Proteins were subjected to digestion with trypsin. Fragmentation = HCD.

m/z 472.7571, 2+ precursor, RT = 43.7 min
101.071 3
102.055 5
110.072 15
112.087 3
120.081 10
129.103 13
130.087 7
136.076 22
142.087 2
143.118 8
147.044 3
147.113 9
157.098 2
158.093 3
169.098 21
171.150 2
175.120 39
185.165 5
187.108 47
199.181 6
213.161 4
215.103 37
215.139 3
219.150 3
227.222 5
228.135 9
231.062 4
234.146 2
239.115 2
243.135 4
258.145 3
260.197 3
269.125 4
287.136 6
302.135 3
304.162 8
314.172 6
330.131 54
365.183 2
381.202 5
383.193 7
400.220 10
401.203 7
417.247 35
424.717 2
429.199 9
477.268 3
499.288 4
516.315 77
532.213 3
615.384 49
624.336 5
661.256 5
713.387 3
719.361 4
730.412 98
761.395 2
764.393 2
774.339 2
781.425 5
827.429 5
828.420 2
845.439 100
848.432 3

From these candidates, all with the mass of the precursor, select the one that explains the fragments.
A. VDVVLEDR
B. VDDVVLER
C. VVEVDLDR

Candidate B. Matched b and y ions: 5 for A, 10 for B and 2 for C.

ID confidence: secure, 99%
Assigned peaks: 102.055 -> immonium E, 112.087 -> immonium R-NH3, 158.093 -> y1-NH3, 175.120 -> y1, 185.165 -> int(VL-CO), 187.108 -> a2, 213.161 -> int(VL), 215.103 -> b2, 215.139 -> int(LE-CO), 231.062 -> int(DD), 243.135 -> int(LE), 287.136 -> y2-NH3, 302.135 -> a3, 304.162 -> y2, 314.172 -> int(DVV), 330.131 -> b3, 400.220 -> y3-NH3, 401.203 -> a4, 417.247 -> y3, 429.199 -> b4, 499.288 -> y4-NH3, 516.315 -> y4, 615.384 -> y5, 713.387 -> y6-NH3, 730.412 -> y6, 827.429 -> y7-H2O, 828.420 -> y7-NH3, 845.439 -> y7